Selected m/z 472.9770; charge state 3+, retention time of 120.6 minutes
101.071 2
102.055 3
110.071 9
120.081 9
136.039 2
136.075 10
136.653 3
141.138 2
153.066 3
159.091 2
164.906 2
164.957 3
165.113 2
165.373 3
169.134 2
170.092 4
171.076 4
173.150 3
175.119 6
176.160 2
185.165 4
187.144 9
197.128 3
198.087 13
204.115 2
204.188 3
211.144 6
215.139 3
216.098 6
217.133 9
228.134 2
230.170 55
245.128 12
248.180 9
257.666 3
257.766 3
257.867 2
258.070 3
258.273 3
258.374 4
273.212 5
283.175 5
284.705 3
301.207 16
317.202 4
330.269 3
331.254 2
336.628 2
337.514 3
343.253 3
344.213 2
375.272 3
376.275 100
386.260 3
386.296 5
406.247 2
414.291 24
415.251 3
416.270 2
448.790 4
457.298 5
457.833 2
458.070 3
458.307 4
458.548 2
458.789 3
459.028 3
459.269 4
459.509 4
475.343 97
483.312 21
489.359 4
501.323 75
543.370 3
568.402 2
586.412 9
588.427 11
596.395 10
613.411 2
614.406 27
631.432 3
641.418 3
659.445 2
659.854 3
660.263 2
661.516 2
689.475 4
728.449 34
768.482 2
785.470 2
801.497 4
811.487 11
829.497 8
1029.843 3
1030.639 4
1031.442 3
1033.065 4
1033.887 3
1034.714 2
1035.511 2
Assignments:
y1 +K[+229.1629]	376.275
y2 +V	475.343
y3 +L	588.427
y4 +T	689.475
b1 +[+229.1629]-A	301.207
b2 +L	414.291
b3 +S	501.323
b4 +I	614.406
b5 +N	728.449
b6 +T	829.497
b3-H2O	483.312
b4-H2O	596.395
b6-H2O	811.487
a1	273.212
a2	386.296
a4	586.412
a6	801.497
internal-TL-CO	187.144
internal-TL-H2O	197.128
internal-NT-H2O	198.087
internal-TL	215.139
internal-NT	216.098
internal-IN	228.134
cleaved tag	230.170
Call: [+229.1629]-ALSINTLVK[+229.1629]
P(correct): 0.99
Also possible: -
Mods: a TMT 6/10/11-plex tag on the N-terminus and a TMT 6/10/11-plex tag on K9 | Calculated mass: 1415.9117 Da | Error: -1.8 ppm | Intensity explained: 67% | Bond coverage: 8 of 8 | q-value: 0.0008 | Protein match: Proteasome adapter and scaffold protein ECM29 (Ecpas, Q6PDI5) | Residues whose order the peaks leave open: none

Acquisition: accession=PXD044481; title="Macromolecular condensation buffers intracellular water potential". The sample was sourced from Mus musculus. Experimental condition: material: primary lung fibroblasts; tmt channels: control, hypoosmotic, hyperosmotic, low temperature, high temperature (duplicates) mixed in one run. Protease used: trypsin. The instrument in this experiment was Q Exactive; ions were fragmented by HCD.